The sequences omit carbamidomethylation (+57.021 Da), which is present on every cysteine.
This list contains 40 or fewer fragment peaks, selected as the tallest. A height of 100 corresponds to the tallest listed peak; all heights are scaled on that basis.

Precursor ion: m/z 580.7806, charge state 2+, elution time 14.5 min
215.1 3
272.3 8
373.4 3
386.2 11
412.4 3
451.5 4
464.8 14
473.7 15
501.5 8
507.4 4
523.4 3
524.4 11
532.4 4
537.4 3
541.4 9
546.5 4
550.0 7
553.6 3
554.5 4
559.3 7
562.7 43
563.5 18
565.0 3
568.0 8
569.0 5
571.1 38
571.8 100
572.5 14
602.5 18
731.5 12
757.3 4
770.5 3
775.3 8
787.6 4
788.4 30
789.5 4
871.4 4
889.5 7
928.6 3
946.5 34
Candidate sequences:
1. LTGTGETDNPR - near certain
Chemical formula: C46H77N15O20
Calculated mass: 1159.5469 Da
Mass error: -0.2 ppm
Backbone bonds with an ion: 6 of 10
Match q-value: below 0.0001
Precursor neutral mass: 1159.547 Da
What each peak is: b2 = 215.1 | y2 or b3 = 272.3 | b4 = 373.4 | y3 = 386.2 | b5-H2O = 412.4 | y9-H2O++ = 464.8 | y9++ = 473.7 | y10++ = 524.4 | b6-H2O = 541.4 | b6 = 559.3 | p-H2O++ = 571.8 | y5 = 602.5 | y6 = 731.5 | b8-H2O = 757.3 | y7-H2O = 770.5 | b8 = 775.3 | y7 = 788.4 | y7 isotope = 789.5 | y9-H2O = 928.6 | y9 = 946.5

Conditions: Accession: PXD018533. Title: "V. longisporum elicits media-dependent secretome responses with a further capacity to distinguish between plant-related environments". Sample organism: Verticillium longisporum. Sample details: strain: Vl43; material: culture supernatant (exoproteome); medium: simulated xylem medium; time: 4 days in test medium after 4 days pre-culture. The proteins were cleaved with trypsin. Instrument: LTQ Orbitrap Velos (fragmentation by CID). Fragment m/z values are accurate only to about 0.5.